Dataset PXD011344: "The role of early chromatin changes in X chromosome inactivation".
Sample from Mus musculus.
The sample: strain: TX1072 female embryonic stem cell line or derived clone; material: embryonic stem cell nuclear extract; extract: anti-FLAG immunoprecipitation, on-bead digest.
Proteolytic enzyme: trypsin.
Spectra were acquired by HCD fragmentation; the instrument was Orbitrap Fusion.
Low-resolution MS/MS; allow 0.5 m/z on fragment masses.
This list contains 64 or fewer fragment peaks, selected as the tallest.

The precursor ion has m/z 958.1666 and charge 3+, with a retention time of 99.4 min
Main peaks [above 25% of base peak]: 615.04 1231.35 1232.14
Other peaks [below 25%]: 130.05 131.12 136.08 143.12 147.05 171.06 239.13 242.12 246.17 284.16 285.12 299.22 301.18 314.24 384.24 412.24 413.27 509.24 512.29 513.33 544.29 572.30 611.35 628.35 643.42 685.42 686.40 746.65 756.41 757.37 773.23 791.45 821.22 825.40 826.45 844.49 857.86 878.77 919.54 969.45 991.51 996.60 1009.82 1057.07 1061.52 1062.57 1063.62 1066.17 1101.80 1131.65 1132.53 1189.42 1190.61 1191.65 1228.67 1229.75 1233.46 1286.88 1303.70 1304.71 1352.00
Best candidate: GLLQPQEDDRIMFTPPDQALYLALK
Estimated probability: 90%
Calculated mass: 2871.4841 Da
Precursor mass error: -2.1 ppm
Explained intensity: 52%
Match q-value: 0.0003
Protein: E3 ubiquitin-protein ligase TRIM71 (Trim71, Q1PSW8)
Neutral mass: 2871.478 Da
Order taken from the database: G1-L2, Q6-T14, P16-D17, A19-L24
Peak assignments: 130.05 (y1-NH3); 136.08 (immonium Y); 143.12 (a2); 147.05 (y1); 171.06 (b2); 242.12 (y2-H2O); 284.16 (b3); 314.24 (y3-NH3); 412.24 (b4); 509.24 (b5); 615.04 (y11++); 791.45 (y7); 919.54 (y8); 1131.65 (y10); 1132.53 (y10 isotope); 1228.67 (y11); 1229.75 (y11 isotope); 1231.35 (y21++)